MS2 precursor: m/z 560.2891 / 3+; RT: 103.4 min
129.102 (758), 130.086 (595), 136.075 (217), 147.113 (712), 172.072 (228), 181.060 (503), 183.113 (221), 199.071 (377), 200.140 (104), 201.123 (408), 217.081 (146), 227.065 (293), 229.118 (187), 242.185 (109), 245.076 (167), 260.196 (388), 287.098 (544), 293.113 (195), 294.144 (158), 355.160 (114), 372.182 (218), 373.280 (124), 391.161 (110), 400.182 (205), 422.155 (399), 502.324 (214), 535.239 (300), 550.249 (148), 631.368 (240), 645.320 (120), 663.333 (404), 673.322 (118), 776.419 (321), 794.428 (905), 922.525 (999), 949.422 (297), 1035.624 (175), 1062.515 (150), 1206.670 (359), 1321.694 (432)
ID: EDLDGNIKYEELIK
P(correct): 0.99
Lower-ranked matches: none
Modifications: none; Elemental formula: C74H119N17O27; Calculated mass: 1677.8461 Da; Species: Schistosoma mansoni; Order not shown by the fragments: E1-D2, G5-I7
Peak labels: y7 at 922.525, y6 at 794.428, y1-H2O at 129.102, y1 at 147.113, y1-NH3 at 130.086, internal DGN at 287.098, y11 at 1321.694, internal DL-CO at 201.123, internal YEE at 422.155, y2 at 260.196, y10 at 1206.670, y6-H2O at 776.419, internal YEEL at 535.239, b2-H2O at 227.065, y5 at 631.368, internal GN at 172.072, immonium Y at 136.075, y4 at 502.324, internal LDGN at 400.182, internal YE at 293.113, internal DL at 229.118, b2 at 245.076, internal KYEE at 550.249, a2 at 217.081, y3 at 373.280, y2-H2O at 242.185

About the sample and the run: The sample was sourced from Schistosoma mansoni. Enzyme: trypsin.